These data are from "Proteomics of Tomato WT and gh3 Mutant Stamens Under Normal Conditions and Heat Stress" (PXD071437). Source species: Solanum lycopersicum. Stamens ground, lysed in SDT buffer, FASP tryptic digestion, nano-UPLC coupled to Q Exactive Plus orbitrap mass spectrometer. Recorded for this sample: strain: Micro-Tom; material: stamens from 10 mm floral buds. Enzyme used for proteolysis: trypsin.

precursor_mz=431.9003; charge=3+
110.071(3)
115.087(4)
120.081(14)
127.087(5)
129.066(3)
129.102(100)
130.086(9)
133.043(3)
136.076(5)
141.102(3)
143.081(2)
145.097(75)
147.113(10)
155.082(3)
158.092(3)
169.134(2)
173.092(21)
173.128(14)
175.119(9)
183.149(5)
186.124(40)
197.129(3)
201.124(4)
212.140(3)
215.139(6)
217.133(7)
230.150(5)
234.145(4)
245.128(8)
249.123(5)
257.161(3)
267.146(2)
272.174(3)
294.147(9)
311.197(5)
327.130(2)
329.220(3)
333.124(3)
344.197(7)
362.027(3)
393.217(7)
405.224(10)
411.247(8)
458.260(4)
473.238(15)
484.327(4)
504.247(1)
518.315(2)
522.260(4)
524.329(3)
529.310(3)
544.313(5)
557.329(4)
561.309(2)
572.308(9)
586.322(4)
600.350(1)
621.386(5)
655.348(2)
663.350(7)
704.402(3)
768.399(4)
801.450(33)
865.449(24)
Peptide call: TAAGKPFVEVM(ox)K
Posterior probability: 99%
Alternative assignments: none close
Modifications: oxidation on M11 | Molecular formula: C58H96N14O17S | Precursor error: -0.6 ppm | Explained intensity: 64% | Bonds covered: 7 of 11 | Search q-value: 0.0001 | Precursor neutral mass: 1292.679 Da | Order not shown by the fragments: T1-A2, A3-K5, F7-V8
Fragment ions: y_1 = 147.113, y_2 = 294.147, y_3 = 393.217, y_4 = 522.260, y_6 = 768.399, y_7 = 865.449, y_10(2+) = 561.309, b_2 = 173.092, y_1-H2O = 129.102, y_1-NH3 = 130.086, y_2-CH4SO = 230.150, y_3-CH4SO = 329.220, y_4-CH4SO = 458.260, y_4-H2O = 504.247, y_5-CH4SO = 557.329, y_6-CH4SO = 704.402, y_7-CH4SO = 801.450, y_10-CH4SO(2+) = 529.310, b_2-H2O = 155.082, a_2 = 145.097, AGK internal = 257.161, PFV internal = 344.197, PFVE internal = 473.238, PFVEV internal = 572.308, Imm-F = 120.081